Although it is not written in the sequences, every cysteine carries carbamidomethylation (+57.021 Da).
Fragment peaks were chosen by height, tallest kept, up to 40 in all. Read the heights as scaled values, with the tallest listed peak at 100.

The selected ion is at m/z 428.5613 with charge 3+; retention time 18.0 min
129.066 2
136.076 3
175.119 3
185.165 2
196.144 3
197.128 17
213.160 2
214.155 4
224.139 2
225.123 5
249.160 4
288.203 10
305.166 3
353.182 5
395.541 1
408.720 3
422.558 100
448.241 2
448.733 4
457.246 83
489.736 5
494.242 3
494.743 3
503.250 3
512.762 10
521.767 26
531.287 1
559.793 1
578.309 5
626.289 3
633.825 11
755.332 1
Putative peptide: QIEPRENEIR
Match probability: 99%
Precursor mass error: -0.7 ppm
Cleavages seen: 7 of 9
Measured neutral mass: 1282.662 Da
Peak identities:
* 175.119 = y1
* 288.203 = y2
* 531.287 = y4
* 408.720 = y6 2+
* 457.246 = y7 2+
* 305.166 = y7 3+
* 521.767 = y8 2+
* 578.309 = y9 2+
* 448.241 = y7-H2O 2+
* 448.733 = y7-NH3 2+
* 512.762 = y8-H2O 2+
* 224.139 = b2-H2O
* 225.123 = b2-NH3
* 353.182 = b3-H2O
* 489.736 = b8-H2O 2+
* 214.155 = a2
* 422.558 = p-H2O 3+
* 626.289 = PRENE internal

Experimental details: Sample conditions: run type: standard. Ion dissociation was performed by HCD. The peptides are synthetic standards.